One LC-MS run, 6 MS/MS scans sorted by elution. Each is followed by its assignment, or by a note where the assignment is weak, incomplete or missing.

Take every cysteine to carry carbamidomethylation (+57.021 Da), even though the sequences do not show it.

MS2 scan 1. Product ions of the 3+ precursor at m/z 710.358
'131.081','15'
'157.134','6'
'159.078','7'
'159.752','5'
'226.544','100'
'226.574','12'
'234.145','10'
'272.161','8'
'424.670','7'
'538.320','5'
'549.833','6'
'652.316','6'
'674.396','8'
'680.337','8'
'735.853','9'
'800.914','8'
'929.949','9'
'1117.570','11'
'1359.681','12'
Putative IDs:
#1 SALEQLQNQQAEDNRGISK, probability 90%
Matched intensity: 38%
Stretches of unproven order: S1-A2, E4-Q5, L6-Q7, N8-Q9, Q10-D13, N14-I17, S18-K19
Peak labels:
131.08: a2
1359.68: y12
1117.57: y10
234.15: y2
735.85: y13-NH3++
674.40: y6
272.16: b3
800.91: y14++
680.34: y12++
159.08: b2

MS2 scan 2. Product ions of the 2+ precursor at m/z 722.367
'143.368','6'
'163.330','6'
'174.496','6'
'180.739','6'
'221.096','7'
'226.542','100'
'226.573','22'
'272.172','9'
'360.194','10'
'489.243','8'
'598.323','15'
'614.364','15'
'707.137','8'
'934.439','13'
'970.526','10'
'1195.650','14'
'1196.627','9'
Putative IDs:
#1 M[+15.9949]TPQDQITAAVPR, probability 90%
Matched intensity: 26%
Stretches of unproven order: M1-T2, P3-Q4, D5-I7, T8-V11, P12-R13
Peak labels:
614.36: y6
598.32: y11++
1195.65: y11
970.53: y9
272.17: y2
221.10: a2

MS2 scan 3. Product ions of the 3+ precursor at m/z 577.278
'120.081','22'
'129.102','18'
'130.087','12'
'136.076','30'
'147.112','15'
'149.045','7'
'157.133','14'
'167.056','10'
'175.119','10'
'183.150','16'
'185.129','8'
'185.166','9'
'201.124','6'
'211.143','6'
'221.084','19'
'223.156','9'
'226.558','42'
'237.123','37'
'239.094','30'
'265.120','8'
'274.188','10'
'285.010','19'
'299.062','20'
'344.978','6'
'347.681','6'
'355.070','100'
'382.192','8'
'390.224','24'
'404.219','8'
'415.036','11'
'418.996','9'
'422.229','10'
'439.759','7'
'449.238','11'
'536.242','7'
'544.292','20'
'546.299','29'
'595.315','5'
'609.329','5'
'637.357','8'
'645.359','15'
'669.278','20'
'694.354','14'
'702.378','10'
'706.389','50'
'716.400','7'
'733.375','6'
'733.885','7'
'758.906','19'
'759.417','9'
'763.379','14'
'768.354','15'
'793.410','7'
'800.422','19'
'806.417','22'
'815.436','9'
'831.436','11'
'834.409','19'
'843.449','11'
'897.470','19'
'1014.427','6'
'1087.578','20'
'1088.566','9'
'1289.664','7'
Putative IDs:
#1 HTDSIDVMDAVGSNIR, probability 90%
Matched intensity: 13%
Stretches of unproven order: H1-S4, I5-D6, G12-I15
Peak labels:
546.30: y5
669.28: b6
768.35: b7
645.36: y6
831.44: y8
175.12: y1
536.24: b5-H2O
716.40: y7
1289.66: y12
1014.43: b9
Another precursor seems to contribute: TYDRINAPYETFIK (3+, m/z 577.63): y1 147.11, b2 265.12, y5 637.36, b6 763.38, y6 800.42, b7 834.41, y7 897.47

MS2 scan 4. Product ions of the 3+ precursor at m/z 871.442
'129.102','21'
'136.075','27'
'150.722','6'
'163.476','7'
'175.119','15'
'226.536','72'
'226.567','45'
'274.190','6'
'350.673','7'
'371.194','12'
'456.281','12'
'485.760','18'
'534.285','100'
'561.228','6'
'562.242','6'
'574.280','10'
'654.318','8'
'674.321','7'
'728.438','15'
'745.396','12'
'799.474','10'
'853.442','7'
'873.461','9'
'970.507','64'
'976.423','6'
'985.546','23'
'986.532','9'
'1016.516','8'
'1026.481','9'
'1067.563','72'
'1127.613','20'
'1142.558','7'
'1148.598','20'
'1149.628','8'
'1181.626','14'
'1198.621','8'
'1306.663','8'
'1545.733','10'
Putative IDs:
#1 LKDVPDANYLSTNNPPQGEVWVR, probability 90%
Matched intensity: 55%
Stretches of unproven order: L1-V4, P5-N8, L10-N13, G18-W21
Peak labels:
534.29: y9++
1067.56: y9
970.51: y8
136.08: immonium Y
485.76: y8++
175.12: y1
1181.63: y10
456.28: b4
745.40: y6
1545.73: b14
873.46: y7
1306.66: precursor++
1016.52: b9
1198.62: b11-H2O
853.44: b8
274.19: y2
561.23: internal PDANY

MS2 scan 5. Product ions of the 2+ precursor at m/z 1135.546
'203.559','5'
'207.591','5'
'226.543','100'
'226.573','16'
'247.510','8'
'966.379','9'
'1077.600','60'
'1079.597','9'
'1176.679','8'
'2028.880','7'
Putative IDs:
#1 YDDGTGDELQVPLGTTAFVSGK, probability 60%
#2 something unlisted, probability 40%
Peak labels:
1077.60: y11
966.38: b9
1176.68: y12

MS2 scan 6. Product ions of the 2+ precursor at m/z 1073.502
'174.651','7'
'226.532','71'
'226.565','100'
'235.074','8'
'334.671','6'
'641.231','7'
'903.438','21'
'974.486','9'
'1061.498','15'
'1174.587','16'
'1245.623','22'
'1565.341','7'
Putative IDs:
#1 M[+15.9949]SSFGDFIALSAPCDLATAR, probability 90%
Matched intensity: 34%
Stretches of unproven order: M1-S2, S3-D6, F7-I8, P13-R20
Peak labels:
1245.62: y12
903.44: y8
1174.59: y11
1061.50: y10
974.49: y9
235.07: b2
641.23: b6

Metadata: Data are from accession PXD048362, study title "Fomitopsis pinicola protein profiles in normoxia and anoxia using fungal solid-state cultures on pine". The sample was taken from Fomitopsis pinicola. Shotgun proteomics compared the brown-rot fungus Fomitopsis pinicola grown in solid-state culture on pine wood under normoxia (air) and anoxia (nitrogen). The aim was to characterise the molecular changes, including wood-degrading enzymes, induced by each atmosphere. Enzymatic digestion was performed using trypsin. The experiment used Orbitrap Exploris 480 as its mass spectrometer.